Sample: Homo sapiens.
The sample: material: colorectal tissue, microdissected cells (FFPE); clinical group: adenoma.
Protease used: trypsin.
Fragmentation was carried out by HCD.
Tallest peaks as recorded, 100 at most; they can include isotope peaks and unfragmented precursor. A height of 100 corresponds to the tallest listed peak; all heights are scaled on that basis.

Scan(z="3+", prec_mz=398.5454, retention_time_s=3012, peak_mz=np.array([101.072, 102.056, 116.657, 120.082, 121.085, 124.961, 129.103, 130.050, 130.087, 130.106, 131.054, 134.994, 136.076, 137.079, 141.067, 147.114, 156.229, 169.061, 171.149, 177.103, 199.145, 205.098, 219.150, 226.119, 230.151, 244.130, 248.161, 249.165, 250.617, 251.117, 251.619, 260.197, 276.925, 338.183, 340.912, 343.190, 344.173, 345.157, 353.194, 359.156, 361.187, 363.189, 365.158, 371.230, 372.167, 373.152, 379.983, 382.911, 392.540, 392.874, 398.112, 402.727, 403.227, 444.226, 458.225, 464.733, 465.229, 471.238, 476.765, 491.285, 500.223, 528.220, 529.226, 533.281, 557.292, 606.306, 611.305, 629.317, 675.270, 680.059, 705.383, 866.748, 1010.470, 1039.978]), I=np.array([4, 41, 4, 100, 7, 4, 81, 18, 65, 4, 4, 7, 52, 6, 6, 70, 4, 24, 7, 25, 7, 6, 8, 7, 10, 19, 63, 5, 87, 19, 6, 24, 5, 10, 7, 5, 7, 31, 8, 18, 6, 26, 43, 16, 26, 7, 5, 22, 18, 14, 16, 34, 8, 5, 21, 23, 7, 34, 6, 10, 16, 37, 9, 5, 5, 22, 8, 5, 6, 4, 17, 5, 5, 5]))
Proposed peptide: QGGFVVDKN(+0.98)TK (confidence 0.99)
Modified residues: deamidation on N9
Formula: C52H84N14O18
Calculated monoisotopic mass: 1192.6088 Da
From protein: Calcium-activated chloride channel regulator 1 (CLCA1, A8K7I4)
Location: 539-549
Organism: Homo sapiens
Neutral mass: 1192.614 Da
Peaks accounted for:
147.11  y1
248.16  y2
363.19  y3
491.29  y4
606.31  y5
705.38  y6
353.19  y6 2+
402.73  y7 2+
533.28  y10 2+
129.10  y1-H2O
130.09  y1-NH3
230.15  y2-H2O
169.06  b2-NH3
372.17  b4-H2O
373.15  b4-NH3
471.24  b5-H2O
464.73  b9-H2O 2+
101.07  a1
392.54  p-H2O 3+
171.15  int(VV-CO)
177.10  int(GF-CO)
199.15  int(VV)
205.10  int(GF)
244.13  int(DK)
359.16  int(DKN(+0.98))
361.19  int(GGFV)
458.23  int(VDKN(+0.98))
120.08  Imm-F
121.09  Imm-F iso1
130.11  y1-H2O iso1
249.17  y2 iso1
392.87  p-H2O 3+ iso1
403.23  y7 2+ iso1